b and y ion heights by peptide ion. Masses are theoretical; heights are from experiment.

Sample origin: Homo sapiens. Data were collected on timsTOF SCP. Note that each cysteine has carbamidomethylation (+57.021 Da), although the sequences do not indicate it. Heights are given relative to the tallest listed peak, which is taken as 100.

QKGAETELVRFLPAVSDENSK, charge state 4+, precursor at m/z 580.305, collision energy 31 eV
340.1483 60 y6++
348.1877 76 y3+
372.6798 30 b7++
429.2218 51 b8++
473.7274 46 y9++
477.2303 74 y4+
592.2573 69 y5+
630.3408 61 b11++
679.2893 100 y6+
681.8542 61 y12++
686.8828 56 b12++
744.3522 55 b7+
770.9277 64 b14++
778.3577 29 y7+
849.3948 52 y8+
946.4476 26 y9+

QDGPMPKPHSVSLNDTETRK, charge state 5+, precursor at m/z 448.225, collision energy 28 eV
244.0928 62 b2+
301.1143 65 b3+
303.2139 59 y2+
317.6796 69 y5++
375.1931 61 y6++
398.1670 33 b4+
404.2616 93 y3+
432.2145 84 y7++
529.2075 51 b5+
533.3042 100 y4+
625.3228 94 y11++
631.3033 69 b12++
634.3519 81 y5+
693.8522 46 y12++
742.3786 95 y13++
749.3788 42 y6+
806.4261 71 y14++
863.4218 79 y7+
1063.5378 16 y9+

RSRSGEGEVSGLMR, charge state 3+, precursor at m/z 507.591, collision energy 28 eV
430.2045 21 b8++
476.2650 52 y4+
523.2547 48 b10++
551.7654 82 b11++
563.2970 100 y5+
608.3074 84 b12++
662.3654 64 y6+
673.8277 92 b13++

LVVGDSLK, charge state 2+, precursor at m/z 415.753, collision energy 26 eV
260.1969 63 y2+
312.2282 100 b3+
347.2289 80 y3+
462.2558 77 y4+
519.2773 57 y5+
571.3086 46 b6+
618.3457 82 y6+
717.4141 14 y7+

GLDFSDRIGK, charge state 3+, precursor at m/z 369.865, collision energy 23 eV
294.6768 53 y5++
317.2183 42 y3+
411.7271 47 y7++
469.2405 51 y8++
473.3195 25 y4+
525.7825 33 y9++
588.3464 39 y5+
675.3784 100 y6+
791.3682 27 b7+
822.4468 21 y7+
937.4738 46 y8+

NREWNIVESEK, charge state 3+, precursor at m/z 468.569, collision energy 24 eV
296.1529 100 y5++
400.1939 40 b3+
407.2037 80 b6++
492.2300 43 y4+
586.2732 47 b4+
591.2985 72 y5+
645.3279 50 y10++
700.3162 52 b5+
704.3825 51 y6+
818.4254 40 y7+

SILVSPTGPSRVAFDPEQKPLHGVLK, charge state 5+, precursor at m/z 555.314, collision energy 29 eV
260.1969 39 y2+
277.1765 35 y5++
314.2074 31 b3+
382.2449 25 y7++
413.2758 10 b4+
416.2867 29 y4+
446.2924 30 y8++
500.3079 3 b5+
510.3217 37 y9++
553.3456 25 y5+
623.3693 100 y11++
666.4297 18 y6+
680.8828 29 y12++
754.4170 17 y13++
763.4825 58 y7+
789.9355 32 y14++
891.5775 15 y8+
1019.6360 23 y9+
1038.0735 19 y19++
1088.5973 22 y20++
1245.7313 29 y11+

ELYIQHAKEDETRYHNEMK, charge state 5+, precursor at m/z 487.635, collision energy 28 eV
392.7030 63 b6++
407.1959 69 y3+
489.2347 70 y7++
521.2388 36 y4+
539.7585 96 y8++
658.2977 44 y5+
661.7933 57 y10++
726.3146 26 y11++
790.3621 67 y12++
821.3610 69 y6+
825.8807 100 y13++
894.4101 66 y14++

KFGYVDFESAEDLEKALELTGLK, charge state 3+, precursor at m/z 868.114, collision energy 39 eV
418.2660 46 y4+
496.2554 52 b4+
531.3501 30 y5+
660.3926 47 y6+
694.8039 100 b12++
710.3508 45 b6+
844.5139 37 y8+
915.4332 53 b16++

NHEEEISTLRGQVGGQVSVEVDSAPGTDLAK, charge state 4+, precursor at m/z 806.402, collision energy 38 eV
351.1951 89 y7++
537.2773 82 y11++
547.3086 67 y5+
604.3301 48 y6+
605.2966 27 b10++
694.8488 90 y14++
697.8366 64 b12++
701.3828 93 y7+
744.3831 55 y15++
747.3708 66 b13++
752.3210 57 b6+
772.4199 75 y8+
775.8815 79 b14++
808.4123 100 y16++
868.4216 67 b16++
917.9557 77 b17++
961.4717 36 b18++
974.4789 53 y10+
1011.0060 84 b19++
1073.5474 44 y11+
1202.5900 41 y12+

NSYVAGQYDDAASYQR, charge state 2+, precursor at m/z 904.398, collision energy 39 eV
365.1456 62 b3+
464.2140 64 b4+
466.2408 100 y3+
535.2511 56 b5+
553.2729 99 y4+
592.2725 35 b6+
624.3100 76 y5+
1088.4644 40 y9+
1273.5443 38 y11+
1344.5815 53 y12+

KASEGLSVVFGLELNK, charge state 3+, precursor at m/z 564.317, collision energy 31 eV
473.2354 69 b5+
503.2824 49 y4+
586.3195 100 b6+
673.3515 48 b7+
673.3879 74 y6+
772.4199 72 b8+
820.4564 16 y7+

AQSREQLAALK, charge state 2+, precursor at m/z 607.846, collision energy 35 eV
260.1969 41 y2+
331.2340 30 y3+
402.2711 45 y4+
443.2361 26 b4+
572.2787 62 b5+
643.4138 44 y6+
700.3373 40 b6+
772.4564 30 y7+
813.4213 36 b7+
884.4584 100 b8+
928.5574 52 y8+
955.4955 85 b9+
1068.5796 13 b10+

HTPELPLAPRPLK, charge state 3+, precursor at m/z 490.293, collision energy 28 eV
465.2092 42 b4+
578.2933 21 b5+
610.4035 100 y5+
615.8821 33 y11++
681.4406 41 y6+
788.4301 42 b7+
794.5247 72 y7+
891.5775 47 y8+